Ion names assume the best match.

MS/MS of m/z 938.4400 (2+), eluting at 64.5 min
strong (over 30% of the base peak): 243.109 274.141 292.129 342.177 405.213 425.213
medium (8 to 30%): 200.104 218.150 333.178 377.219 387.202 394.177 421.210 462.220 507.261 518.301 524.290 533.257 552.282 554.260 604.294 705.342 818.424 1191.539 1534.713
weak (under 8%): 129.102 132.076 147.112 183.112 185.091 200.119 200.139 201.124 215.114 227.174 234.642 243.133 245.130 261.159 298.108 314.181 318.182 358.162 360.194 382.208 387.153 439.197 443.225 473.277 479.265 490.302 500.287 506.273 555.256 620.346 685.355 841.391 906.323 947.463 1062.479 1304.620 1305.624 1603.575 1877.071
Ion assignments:
- y1, 147.112
- y2, 218.150
- y3, 333.178
- y4, 462.220
- y5, 533.257
- y6, 604.294
- y7, 705.342
- y8, 818.424
- y9, 947.463
- y11, 1191.539
- y12, 1304.620
- y14, 1534.713
- b2, 243.109
- b3, 342.177
- b4, 443.225
- b6, 685.355
- y1-18, 129.102
- y2-18, 200.139
- y2-17, 201.124
- b4-18, 425.213
- b5-18, 554.260
- a2, 215.114
- a3, 314.181
- internal-EL, 243.133
- internal-LED, 358.162
- internal-AAED, 387.153
- y12 iso1, 1305.624
Top hit: (+43.01)-AQVTELEDELTAAEDAK (confidence 0.90)
Modified residues: carbamylation on the N-terminus
Formula: C77H126N20O34
Precursor error: -4.8 ppm
Share of listed intensity explained: 46%
Order not fixed by the main ion series: A1-Q2, E7-D8

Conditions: The sample was taken from Homo sapiens. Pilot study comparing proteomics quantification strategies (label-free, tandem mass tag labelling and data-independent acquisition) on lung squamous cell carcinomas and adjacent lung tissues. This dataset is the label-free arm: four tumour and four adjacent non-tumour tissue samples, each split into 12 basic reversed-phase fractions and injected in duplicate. The digestion used trypsin. Fragmentation was carried out by HCD.